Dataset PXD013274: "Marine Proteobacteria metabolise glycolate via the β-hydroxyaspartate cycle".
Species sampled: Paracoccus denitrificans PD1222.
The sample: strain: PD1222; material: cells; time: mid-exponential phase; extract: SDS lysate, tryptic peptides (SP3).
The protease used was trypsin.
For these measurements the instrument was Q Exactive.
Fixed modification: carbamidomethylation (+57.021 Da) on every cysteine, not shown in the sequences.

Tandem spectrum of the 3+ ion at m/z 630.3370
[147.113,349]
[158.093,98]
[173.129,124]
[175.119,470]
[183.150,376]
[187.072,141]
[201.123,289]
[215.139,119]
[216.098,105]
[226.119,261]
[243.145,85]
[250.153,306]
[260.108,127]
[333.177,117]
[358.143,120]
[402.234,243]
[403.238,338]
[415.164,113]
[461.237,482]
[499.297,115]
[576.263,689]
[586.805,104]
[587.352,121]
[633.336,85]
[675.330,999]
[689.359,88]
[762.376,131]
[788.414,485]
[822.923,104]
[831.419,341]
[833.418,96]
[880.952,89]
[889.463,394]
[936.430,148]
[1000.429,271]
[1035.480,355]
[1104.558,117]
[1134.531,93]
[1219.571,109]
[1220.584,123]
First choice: KVSINKDNTTIVDGAGEK (99%)
PTMs: none | Molecular formula: C79H137N23O30 | Cleavages seen: 11 of 17 | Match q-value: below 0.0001 | Protein: Chaperonin GroEL (groEL1, A1B877) | Residues: 322-339 | Protein's organism: Paracoccus denitrificans | Neutral mass: 1887.989 Da
Explained peaks: y1 = 147.113 | internal-SI-CO = 173.129 | internal-GE = 187.072 | internal-SI = 201.123 | internal-TI = 215.139 | internal-NT = 216.098 | internal-NK = 243.145 | y3 = 333.177 | y5 = 461.237 | y6 = 576.263 | y7 = 675.330 | y8 = 788.414 | y16 2+ = 831.419 | y17 2+ = 880.952 | y9 = 889.463 | y11 = 1104.558 | y12 = 1219.571 | y12 isotope = 1220.584